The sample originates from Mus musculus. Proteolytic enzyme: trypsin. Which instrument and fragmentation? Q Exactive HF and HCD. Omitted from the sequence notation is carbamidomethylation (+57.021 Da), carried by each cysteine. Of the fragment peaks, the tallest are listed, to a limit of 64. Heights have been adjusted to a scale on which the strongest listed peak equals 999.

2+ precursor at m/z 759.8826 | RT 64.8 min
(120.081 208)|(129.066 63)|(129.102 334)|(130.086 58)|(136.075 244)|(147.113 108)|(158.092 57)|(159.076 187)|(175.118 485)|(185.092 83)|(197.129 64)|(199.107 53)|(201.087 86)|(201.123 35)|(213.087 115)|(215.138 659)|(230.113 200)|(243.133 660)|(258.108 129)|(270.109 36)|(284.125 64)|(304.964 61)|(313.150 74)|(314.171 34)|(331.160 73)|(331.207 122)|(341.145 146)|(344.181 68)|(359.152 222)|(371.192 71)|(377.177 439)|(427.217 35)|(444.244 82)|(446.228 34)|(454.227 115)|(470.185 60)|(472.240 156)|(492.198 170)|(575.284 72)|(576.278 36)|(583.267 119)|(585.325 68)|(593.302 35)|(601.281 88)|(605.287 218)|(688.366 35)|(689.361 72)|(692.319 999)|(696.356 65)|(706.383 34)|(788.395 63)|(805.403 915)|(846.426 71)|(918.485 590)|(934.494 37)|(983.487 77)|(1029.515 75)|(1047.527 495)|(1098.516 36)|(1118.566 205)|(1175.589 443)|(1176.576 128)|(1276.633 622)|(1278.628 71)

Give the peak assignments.
129.066: internal-GA
158.092: y1-NH3
159.076: internal-TG
175.118: y1
201.087: internal-AE
201.123: internal-LS
215.138: a2
230.113: internal-TGA
243.133: b2
258.108: internal-GAE
314.171: internal-AEL
344.181: b3
371.192: internal-GAEL
377.177: y3
444.244: a5
454.227: b5-H2O
472.240: b5
583.267: b6-H2O
601.281: b6
605.287: y5
692.319: y6
696.356: b7-H2O
805.403: y7
918.485: y8
1029.515: y9-H2O
1047.527: y9
1118.566: y10
1175.589: y11
1276.633: y12

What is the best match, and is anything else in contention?
LETGAELLSLDSDR (confidence 0.99)

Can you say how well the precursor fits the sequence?
The error is -4.4 ppm relative to the theoretical m/z of 759.8859.

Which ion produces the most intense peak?
The ion at m/z 692.319 is y6, corresponding to the last 6 residues (SLDSDR), charge 1+.